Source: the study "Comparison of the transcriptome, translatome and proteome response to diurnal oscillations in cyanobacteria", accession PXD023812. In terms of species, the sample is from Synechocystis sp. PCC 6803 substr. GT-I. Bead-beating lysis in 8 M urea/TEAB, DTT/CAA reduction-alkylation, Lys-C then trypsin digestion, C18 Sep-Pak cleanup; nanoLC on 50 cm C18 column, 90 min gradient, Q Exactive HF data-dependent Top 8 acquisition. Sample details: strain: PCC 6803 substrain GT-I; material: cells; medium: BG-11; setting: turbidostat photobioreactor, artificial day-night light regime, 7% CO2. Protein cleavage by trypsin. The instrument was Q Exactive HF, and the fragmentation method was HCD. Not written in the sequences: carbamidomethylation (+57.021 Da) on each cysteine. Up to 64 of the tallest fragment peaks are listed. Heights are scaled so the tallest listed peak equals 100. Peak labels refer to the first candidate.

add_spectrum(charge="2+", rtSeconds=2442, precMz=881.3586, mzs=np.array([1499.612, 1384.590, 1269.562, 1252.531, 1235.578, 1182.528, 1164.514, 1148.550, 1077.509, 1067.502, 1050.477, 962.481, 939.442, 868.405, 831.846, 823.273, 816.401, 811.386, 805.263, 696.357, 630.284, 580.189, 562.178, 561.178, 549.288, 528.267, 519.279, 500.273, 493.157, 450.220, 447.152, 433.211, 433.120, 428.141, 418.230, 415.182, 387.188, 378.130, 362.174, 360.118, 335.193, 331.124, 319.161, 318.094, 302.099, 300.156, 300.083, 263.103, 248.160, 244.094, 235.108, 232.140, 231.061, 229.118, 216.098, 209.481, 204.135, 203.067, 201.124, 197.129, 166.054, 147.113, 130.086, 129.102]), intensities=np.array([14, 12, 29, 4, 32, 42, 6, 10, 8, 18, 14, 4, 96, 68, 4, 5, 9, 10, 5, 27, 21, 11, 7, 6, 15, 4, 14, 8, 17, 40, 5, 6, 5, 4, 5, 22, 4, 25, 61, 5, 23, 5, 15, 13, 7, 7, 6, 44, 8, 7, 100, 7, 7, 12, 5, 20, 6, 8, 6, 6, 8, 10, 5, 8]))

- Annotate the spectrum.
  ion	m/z
y1 +K	147.113
y2 +T	248.160
y3 +S	335.193
y4 +D	450.220
y5 +V	549.288
y6 +F	696.357
y7 +D	811.386
y8 +G	868.405
y9 +A	939.442
y10 +Q	1067.502
y11 +N(deam)	1182.528
y12 +S	1269.562
y13 +D	1384.590
y14 +D	1499.612
b2 +DF	263.103
b3 +D	378.130
b4 +D	493.157
b5 +S	580.189
b7 +N(deam)Q	823.273
y1-H2O	129.102
y1-NH3	130.086
y10-NH3	1050.477
y11-H2O	1164.514
y12-NH3	1252.531
b3-H2O	360.118
b5-H2O	562.178
b7-H2O	805.263
a2	235.108
internal DS	203.067
internal N(deam)Q-CO	216.098
internal DD	231.061
internal N(deam)Q	244.094
internal DDS-H2O	300.083
internal DDS	318.094
internal SN(deam)Q	331.124
internal DFV	362.174
internal DDSN(deam)	433.120

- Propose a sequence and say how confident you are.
  1. DFDDSN(deam)QAGDFVDSTK (near certain, 99%)

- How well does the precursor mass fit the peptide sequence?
  Calculated m/z: 881.3579; error: +0.8 ppm.

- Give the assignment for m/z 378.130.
  The peak at m/z 378.130 is b3: the first 3 residues (DFD), charge 1+.

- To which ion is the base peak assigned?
  m/z 235.108 is a2: the first 2 residues (DF), charge 1+, minus CO.